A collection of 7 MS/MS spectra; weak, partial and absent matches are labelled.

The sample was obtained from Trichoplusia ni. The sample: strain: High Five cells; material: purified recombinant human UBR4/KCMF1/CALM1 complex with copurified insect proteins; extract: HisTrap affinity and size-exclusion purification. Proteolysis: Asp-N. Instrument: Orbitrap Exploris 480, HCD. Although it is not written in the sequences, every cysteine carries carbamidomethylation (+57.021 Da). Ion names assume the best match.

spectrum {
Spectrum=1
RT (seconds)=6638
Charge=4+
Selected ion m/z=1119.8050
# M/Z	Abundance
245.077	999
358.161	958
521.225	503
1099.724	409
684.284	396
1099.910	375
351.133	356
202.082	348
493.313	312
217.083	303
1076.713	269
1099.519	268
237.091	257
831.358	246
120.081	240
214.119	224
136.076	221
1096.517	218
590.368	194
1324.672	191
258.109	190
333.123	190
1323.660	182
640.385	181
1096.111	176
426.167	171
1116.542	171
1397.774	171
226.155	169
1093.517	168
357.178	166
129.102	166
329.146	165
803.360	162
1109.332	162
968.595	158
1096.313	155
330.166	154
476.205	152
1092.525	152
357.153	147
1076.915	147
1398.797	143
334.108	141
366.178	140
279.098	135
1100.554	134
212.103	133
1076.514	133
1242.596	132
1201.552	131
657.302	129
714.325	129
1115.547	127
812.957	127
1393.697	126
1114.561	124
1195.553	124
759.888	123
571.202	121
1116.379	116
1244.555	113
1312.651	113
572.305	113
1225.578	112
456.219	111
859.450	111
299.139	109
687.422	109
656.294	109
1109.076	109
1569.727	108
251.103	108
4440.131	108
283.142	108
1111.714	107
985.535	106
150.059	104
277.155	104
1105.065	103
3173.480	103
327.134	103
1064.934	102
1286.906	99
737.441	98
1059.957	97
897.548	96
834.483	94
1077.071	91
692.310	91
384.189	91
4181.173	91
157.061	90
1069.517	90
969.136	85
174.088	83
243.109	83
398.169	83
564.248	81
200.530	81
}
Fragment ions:
* 150.059 = y1 +M
* 237.091 = y2 +S
* 351.133 = y3 +N
* 564.248 = y5 +NV
* 692.310 = y6 +Q
* 245.077 = b2 +DE
* 358.161 = b3 +I
* 521.225 = b4 +Y
* 684.284 = b5 +Y
* 831.358 = b6 +F
* 1323.660 = b11
* 1114.561 = b20++
* 333.123 = y3-H2O
* 334.108 = y3-NH3
* 217.083 = a2
* 330.166 = a3
* 656.294 = a5
* 803.360 = a6
* 329.146 = int(AQE)
* 357.153 = int(NQN)
* 357.178 = int(QEV)
* 456.219 = int(NQNV)
* 493.313 = int(PKPLG)
* 590.368 = int(PKPLGP)
* 120.081 = immonium F
* 136.076 = immonium Y
* 657.302 = a5 isotope
* 1324.672 = b11 isotope
Candidate: DEIYYFPKPLGPPPLATAQEVQSTSSAFTQKQFNQNVNSM isolated at M+3
Probability correct: 80%
Close rivals: none found

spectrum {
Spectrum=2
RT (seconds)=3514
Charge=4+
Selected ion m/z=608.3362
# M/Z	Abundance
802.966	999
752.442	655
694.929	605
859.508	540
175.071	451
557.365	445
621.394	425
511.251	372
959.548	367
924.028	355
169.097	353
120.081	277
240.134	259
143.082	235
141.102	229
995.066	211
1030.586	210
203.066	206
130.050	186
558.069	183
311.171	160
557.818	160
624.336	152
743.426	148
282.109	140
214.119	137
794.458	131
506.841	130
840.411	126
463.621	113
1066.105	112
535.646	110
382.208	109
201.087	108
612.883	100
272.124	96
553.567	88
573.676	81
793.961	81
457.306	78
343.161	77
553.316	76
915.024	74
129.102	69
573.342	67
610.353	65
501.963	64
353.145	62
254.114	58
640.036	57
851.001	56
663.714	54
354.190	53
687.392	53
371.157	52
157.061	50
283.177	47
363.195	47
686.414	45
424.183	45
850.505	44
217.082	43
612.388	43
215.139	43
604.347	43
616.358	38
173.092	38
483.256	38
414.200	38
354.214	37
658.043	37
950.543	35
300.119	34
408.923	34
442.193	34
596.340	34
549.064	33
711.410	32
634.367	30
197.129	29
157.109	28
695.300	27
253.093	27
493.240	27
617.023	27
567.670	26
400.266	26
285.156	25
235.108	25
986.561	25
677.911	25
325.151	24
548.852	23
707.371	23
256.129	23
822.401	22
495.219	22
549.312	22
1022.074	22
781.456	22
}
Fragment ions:
* 400.266 = y3 +KPR
* 457.306 = y7++
* 506.841 = y8++ +V
* 557.365 = y9++ +T
* 621.394 = y10++ +Q
* 694.929 = y11++ +F
* 463.621 = y11+++
* 752.442 = y12++ +D
* 501.963 = y12+++
* 802.966 = y13++ +T
* 535.646 = y13+++
* 859.508 = y14++ +L
* 573.342 = y14+++
* 924.028 = y15++ +E
* 616.358 = y15+++
* 959.548 = y16++ +A
* 640.036 = y16+++
* 995.066 = y17++ +A
* 663.714 = y17+++
* 1030.586 = y18++ +A
* 687.392 = y18+++
* 1066.105 = y19++ +A
* 743.426 = y20+++ +P
* 557.818 = y20++++
* 203.066 = b2 +DS
* 300.119 = b3 +P
* 371.157 = b4 +A
* 442.193 = b5 +A
* 157.109 = y1-H2O
* 548.852 = y9-NH3++
* 612.388 = y10-H2O++
* 612.883 = y10-NH3++
* 686.414 = y11-NH3++
* 793.961 = y13-H2O++
* 794.458 = y13-NH3++
* 850.505 = y14-H2O++
* 851.001 = y14-NH3++
* 915.024 = y15-H2O++
* 950.543 = y16-H2O++
* 986.561 = y17-NH3++
* 1022.074 = y18-NH3++
* 282.109 = b3-H2O
* 353.145 = b4-H2O
* 424.183 = b5-H2O
* 495.219 = b6-H2O
* 695.300 = b8-H2O
* 175.071 = a2
* 272.124 = a3
* 343.161 = a4
* 414.200 = a5
* 141.102 = int(PA-CO)
* 143.082 = int(AA)
* 169.097 = int(PA)
* 173.092 = int(AE-CO)
* 197.129 = int(LT-H2O)
* 201.087 = int(AE)
* 214.119 = int(AAA)
* 215.139 = int(LT)
* 217.082 = int(TD)
* 240.134 = int(PAA)
* 256.129 = int(SPA)
* 285.156 = int(AAAA)
* 311.171 = int(PAAA)
* 382.208 = int(PAAAA)
* 511.251 = int(PAAAAE)
* 120.081 = immonium F
* 558.069 = y20++++ isotope
* 573.676 = y14+++ isotope
Candidate: DSPAAAAELTDFQTVTKKRKPR
Probability correct: 99%
Close rivals: none found
Mods: none
Elemental formula: C105H176N32O34
Precursor error: +5.4 ppm
Bonds covered: 15 of 21
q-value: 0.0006

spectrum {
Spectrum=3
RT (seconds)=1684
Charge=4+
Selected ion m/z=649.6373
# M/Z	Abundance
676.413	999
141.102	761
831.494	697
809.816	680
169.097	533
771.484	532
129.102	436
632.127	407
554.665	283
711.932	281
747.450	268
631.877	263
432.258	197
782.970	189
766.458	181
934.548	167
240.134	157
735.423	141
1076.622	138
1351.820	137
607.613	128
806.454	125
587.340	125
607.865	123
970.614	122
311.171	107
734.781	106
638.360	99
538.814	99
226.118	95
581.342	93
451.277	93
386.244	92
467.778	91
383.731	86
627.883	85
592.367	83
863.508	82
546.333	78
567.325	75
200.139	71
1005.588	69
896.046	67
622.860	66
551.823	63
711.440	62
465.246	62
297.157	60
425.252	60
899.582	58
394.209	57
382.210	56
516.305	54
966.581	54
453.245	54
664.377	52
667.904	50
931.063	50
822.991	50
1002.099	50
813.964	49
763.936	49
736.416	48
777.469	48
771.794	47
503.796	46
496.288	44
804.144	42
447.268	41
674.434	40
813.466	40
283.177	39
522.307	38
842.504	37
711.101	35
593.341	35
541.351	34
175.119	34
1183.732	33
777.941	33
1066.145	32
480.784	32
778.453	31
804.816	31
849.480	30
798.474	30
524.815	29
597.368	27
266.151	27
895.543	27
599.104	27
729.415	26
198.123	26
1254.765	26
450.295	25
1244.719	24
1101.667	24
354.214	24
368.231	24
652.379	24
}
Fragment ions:
* 175.119 = y1 +R
* 447.268 = y4 +GKS
* 546.333 = y5 +V
* 674.434 = y6 +K
* 771.484 = y7 +P
* 386.244 = y7++
* 899.582 = y8 +K
* 450.295 = y8++
* 970.614 = y9 +A
* 1183.732 = y12 +GGV
* 592.367 = y12++
* 1254.765 = y13 +A
* 627.883 = y13++
* 1351.820 = y14 +P
* 676.413 = y14++
* 451.277 = y14+++
* 711.932 = y15++ +A
* 747.450 = y16++ +A
* 782.970 = y17++ +A
* 831.494 = y18++ +P
* 554.665 = y18+++
* 895.543 = y19++ +K
* 597.368 = y19+++
* 931.063 = y20++ +A
* 966.581 = y21++ +A
* 1002.099 = y22++ +A
* 1066.145 = y23++ +K
* 711.101 = y23+++
* 1101.667 = y24++ +A
* 734.781 = y24+++
* 777.469 = y25+++ +Q
* 809.816 = y26+++ +P
* 607.613 = y26++++
* 631.877 = y27++++ +P
* 169.097 = b2 +AP
* 266.151 = b3 +P
* 394.209 = b4 +Q
* 465.246 = b5 +A
* 593.341 = b6 +K
* 664.377 = b7 +A
* 735.423 = b8 +A
* 806.454 = b9 +A
* 934.548 = b10 +K
* 467.778 = b10++
* 516.305 = b11++ +P
* 551.823 = b12++ +A
* 587.340 = b13++ +A
* 1244.719 = b14 +A
* 622.860 = b14++
* 813.466 = b19++
* 667.904 = y14-NH3++
* 141.102 = a2
* 778.453 = a9
* 198.123 = int(PQ-CO)
* 200.139 = int(AK)
* 226.118 = int(PQ)
* 240.134 = int(PAA)
* 297.157 = int(PQA)
* 311.171 = int(PAAA)
* 368.231 = int(AAKP)
* 382.210 = int(PAGGV)
* 425.252 = int(PQAK)
* 453.245 = int(PAGGVA)
* 496.288 = int(PQAKA)
* 522.307 = int(PPQAK)
* 567.325 = int(PQAKAA)
* 607.865 = y26++++ isotope
* 632.127 = y27++++ isotope
* 711.440 = y23+++ isotope
* 813.964 = b19++ isotope
Candidate: APPQAKAAAKPAAAPAGGVAKPKVGKSR
Probability correct: 99%
Close rivals: none found
Mods: none
Elemental formula: C115H199N37O31
Precursor error: +2.6 ppm
Bonds covered: 23 of 27
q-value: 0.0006

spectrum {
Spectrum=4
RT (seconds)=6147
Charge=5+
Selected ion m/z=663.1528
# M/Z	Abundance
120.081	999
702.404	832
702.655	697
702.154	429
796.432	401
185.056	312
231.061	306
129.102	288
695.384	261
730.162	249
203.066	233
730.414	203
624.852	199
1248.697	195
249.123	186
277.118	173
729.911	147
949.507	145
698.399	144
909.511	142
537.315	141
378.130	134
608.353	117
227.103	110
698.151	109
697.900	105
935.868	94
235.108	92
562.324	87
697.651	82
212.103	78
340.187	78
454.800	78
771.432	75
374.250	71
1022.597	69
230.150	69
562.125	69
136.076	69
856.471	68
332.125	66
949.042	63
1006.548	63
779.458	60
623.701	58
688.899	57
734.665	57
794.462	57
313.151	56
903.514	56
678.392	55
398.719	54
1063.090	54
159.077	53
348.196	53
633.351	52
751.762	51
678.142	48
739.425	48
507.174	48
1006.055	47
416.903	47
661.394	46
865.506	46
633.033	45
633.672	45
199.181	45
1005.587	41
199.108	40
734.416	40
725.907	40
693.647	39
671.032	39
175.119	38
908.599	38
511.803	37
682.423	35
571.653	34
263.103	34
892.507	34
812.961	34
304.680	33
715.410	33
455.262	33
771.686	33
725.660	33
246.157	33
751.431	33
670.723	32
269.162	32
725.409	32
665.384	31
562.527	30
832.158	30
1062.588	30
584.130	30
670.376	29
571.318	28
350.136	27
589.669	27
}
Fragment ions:
* 175.119 = y1 +R
* 246.157 = y2 +A
* 374.250 = y3 +K
* 537.315 = y4 +Y
* 269.162 = y4++
* 608.353 = y5 +A
* 304.680 = y5++
* 695.384 = y6 +S
* 348.196 = y6++
* 796.432 = y7 +T
* 398.719 = y7++
* 909.511 = y8 +I
* 455.262 = y8++
* 1022.597 = y9 +I
* 511.803 = y9++
* 1248.697 = y11 +PE
* 624.852 = y11++
* 416.903 = y11+++
* 688.899 = y12++ +K
* 739.425 = y13++ +T
* 812.961 = y14++ +F
* 856.471 = y15++ +S
* 571.318 = y15+++
* 949.507 = y17++ +GE
* 1006.055 = y18++ +L
* 671.032 = y18+++
* 1062.588 = y19++ +L
* 751.431 = y20+++ +K
* 865.506 = y23+++ +TIK
* 903.514 = y24+++ +N
* 935.868 = y25+++ +P
* 231.061 = b2 +DD
* 378.130 = b3 +F
* 507.174 = b4 +E
* 730.414 = y13-H2O++
* 203.066 = a2
* 350.136 = a3
* 159.077 = int(SA)
* 199.108 = int(EP-CO)
* 212.103 = int(PN)
* 227.103 = int(EP)
* 230.150 = int(TK)
* 235.108 = int(SF)
* 249.123 = int(FT)
* 263.103 = int(DF)
* 277.118 = int(FE)
* 313.151 = int(PNT)
* 340.187 = int(PEI)
* 682.423 = int(PNTIKK)
* 120.081 = immonium F
* 136.076 = immonium Y
* 571.653 = y15+++ isotope
* 751.762 = y20+++ isotope
* 1006.548 = y18++ isotope
* 1063.090 = y19++ isotope
Candidate: DDFEPNTIKKLLGESFTKPEIITSAYKAR
Probability correct: 99%
Close rivals: none found
Mods: none
Elemental formula: C150H239N37O47
Precursor error: -5.2 ppm
Bonds covered: 23 of 28
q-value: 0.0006

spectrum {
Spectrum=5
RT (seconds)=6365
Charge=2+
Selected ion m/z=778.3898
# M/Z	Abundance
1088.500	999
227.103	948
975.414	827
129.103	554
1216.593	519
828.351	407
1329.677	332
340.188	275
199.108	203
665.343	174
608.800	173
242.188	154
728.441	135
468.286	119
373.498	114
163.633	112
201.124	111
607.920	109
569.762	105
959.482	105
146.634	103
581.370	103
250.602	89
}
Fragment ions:
* 828.351 = y6
* 975.414 = y7 +F
* 1088.500 = y8 +L
* 1216.593 = y9 +K
* 608.800 = y9++
* 1329.677 = y10 +I
* 665.343 = y10++
* 227.103 = b2 +PE
* 340.188 = b3 +I
* 468.286 = b4 +K
* 581.370 = b5 +L
* 728.441 = b6 +F
* 199.108 = a2
* 242.188 = int(IK)
Candidate: PEIKLFGRWSCY
Probability correct: 90%
Close rivals: none found
Mods: only the fixed ones
Elemental formula: C73H106N18O18S
Precursor error: -0.2 ppm
Bonds covered: 5 of 11
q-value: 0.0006

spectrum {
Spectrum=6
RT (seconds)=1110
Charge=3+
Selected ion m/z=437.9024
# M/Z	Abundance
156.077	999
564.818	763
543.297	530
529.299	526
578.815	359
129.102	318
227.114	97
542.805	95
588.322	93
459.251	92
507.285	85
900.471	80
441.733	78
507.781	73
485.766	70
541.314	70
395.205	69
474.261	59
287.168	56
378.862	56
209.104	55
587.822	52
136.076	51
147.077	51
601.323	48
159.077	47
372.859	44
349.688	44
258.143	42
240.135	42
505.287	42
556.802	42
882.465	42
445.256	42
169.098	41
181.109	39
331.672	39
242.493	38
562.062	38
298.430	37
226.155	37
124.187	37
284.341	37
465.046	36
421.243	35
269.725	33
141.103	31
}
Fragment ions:
* 156.077 = y1 +H
* 227.114 = y2 +A
* 395.205 = y4 +PA
* 459.251 = b8++
* 507.781 = b9++ +P
* 543.297 = b10++ +A
* 578.815 = b11++ +A
* 209.104 = y2-H2O
* 529.299 = b4-H2O
* 601.323 = b5-NH3
* 349.688 = b6-NH3++
* 900.471 = b8-NH3
* 141.103 = int(AP-CO)
* 169.098 = int(AP)
* 240.135 = int(PAA)
* 136.076 = immonium Y
Candidate: AYRRAPTTPAAH
Probability correct: 90%
Close rivals: none found
Mods: none
Elemental formula: C57H90N20O16
Precursor error: +0.8 ppm
Bonds covered: 4 of 11
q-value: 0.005

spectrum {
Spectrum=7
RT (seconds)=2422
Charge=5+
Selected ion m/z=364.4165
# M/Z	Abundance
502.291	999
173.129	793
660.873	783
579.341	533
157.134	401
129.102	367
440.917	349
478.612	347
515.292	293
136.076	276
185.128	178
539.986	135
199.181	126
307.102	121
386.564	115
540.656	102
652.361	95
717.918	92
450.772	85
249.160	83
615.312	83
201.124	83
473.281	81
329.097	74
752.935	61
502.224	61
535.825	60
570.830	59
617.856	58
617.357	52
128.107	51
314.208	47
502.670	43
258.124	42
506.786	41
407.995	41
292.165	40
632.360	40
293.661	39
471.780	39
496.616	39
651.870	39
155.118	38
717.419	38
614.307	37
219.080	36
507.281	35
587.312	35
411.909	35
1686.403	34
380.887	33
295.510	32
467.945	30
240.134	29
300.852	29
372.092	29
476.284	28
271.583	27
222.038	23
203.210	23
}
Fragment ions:
* 450.772 = y7++
* 300.852 = y7+++
* 515.292 = y8++ +E
* 579.341 = y9++ +K
* 386.564 = y9+++
* 660.873 = y10++ +Y
* 440.917 = y10+++
* 717.419 = y11++ +L
* 478.612 = y11+++
* 752.935 = y12++ +A
* 502.291 = y12+++
* 539.986 = y13+++ +L
* 201.124 = b2 +SL
* 314.208 = b3 +L
* 506.786 = y8-NH3++
* 570.830 = y9-NH3++
* 651.870 = y10-H2O++
* 652.361 = y10-NH3++
* 173.129 = a2
* 157.134 = int(LA-CO)
* 185.128 = int(LA)
* 292.165 = int(YK)
* 476.284 = int(ALYK)
* 136.076 = immonium Y
Candidate: SLLALYKEKKERPRS
Probability correct: 99%
Close rivals: none found
Mods: none
Elemental formula: C81H140N24O23
Precursor error: -3.4 ppm
Bonds covered: 7 of 14
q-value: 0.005